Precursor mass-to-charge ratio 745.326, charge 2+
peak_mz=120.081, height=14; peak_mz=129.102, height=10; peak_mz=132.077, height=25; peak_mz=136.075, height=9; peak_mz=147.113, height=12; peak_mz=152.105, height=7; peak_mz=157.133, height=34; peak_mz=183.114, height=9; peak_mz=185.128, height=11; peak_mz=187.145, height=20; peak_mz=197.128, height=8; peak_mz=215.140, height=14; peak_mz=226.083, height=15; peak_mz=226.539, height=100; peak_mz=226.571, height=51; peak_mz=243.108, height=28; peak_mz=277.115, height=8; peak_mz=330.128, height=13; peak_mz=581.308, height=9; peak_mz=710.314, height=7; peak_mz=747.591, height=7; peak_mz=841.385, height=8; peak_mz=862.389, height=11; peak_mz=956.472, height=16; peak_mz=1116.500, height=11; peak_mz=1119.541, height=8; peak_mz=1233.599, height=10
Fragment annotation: 147.113 [y1 +K]; 956.472 [y8]; 1116.500 [y9 +C[Carbamidomethyl]]; 243.108 [b2 +NQ]; 129.102 [y1-H2O]; 226.083 [b2-NH3]; 120.081 [imm F]
Call: NQMC[Carbamidomethyl]GEFSEIFK
Certainty: very likely
Elemental formula: C64H96N16O21S2
Monoisotopic mass: 1488.6377 Da
Share of listed intensity explained: 22%
Cleavages seen: 4 of 11
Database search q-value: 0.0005

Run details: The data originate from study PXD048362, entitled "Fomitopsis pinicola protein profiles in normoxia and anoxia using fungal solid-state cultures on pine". Source organism: Fomitopsis pinicola. Proteolysis: trypsin. The peptides were measured on Orbitrap Exploris 480.